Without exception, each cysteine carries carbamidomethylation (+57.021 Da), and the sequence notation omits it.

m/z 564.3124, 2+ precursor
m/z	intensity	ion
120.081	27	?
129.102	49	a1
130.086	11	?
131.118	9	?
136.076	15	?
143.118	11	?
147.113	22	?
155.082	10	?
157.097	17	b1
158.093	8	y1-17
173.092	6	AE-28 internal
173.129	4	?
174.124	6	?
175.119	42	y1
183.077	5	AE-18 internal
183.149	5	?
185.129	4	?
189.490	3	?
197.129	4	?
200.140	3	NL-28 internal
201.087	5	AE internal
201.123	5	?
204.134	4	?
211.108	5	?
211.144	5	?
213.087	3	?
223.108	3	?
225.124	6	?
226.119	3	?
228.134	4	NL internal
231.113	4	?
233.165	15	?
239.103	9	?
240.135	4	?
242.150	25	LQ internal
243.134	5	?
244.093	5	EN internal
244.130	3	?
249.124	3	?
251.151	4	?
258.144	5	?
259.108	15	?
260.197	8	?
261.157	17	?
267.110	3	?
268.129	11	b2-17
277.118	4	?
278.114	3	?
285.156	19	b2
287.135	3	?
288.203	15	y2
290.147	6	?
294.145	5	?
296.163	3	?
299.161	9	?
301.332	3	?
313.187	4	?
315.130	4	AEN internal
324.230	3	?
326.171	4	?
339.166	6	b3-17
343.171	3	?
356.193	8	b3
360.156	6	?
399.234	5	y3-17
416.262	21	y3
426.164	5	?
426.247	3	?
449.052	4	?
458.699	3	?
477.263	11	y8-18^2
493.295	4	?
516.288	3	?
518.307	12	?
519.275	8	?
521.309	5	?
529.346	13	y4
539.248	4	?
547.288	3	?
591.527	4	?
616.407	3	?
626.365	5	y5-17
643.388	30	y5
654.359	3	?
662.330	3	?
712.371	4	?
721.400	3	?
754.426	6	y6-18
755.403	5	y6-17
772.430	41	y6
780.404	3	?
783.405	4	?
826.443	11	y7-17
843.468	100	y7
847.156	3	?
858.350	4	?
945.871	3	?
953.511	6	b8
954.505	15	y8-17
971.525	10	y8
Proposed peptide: [+43.0058]-LQAENLQLR - confident, 99%
Mods: carbamylation on the N-terminus
Formula: C47H82N16O16
Calculated monoisotopic mass: 1126.6095 Da
Mass error: +0.7 ppm
Cleavages seen: 8 of 8
Protein: ARF GTPase-activating protein GIT1 (GIT1, Q9Y2X7)
Position in protein: 464-472
Organism: Homo sapiens

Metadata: This sample is of Homo sapiens origin. The enzyme used for digestion was trypsin. The data were collected using HCD fragmentation.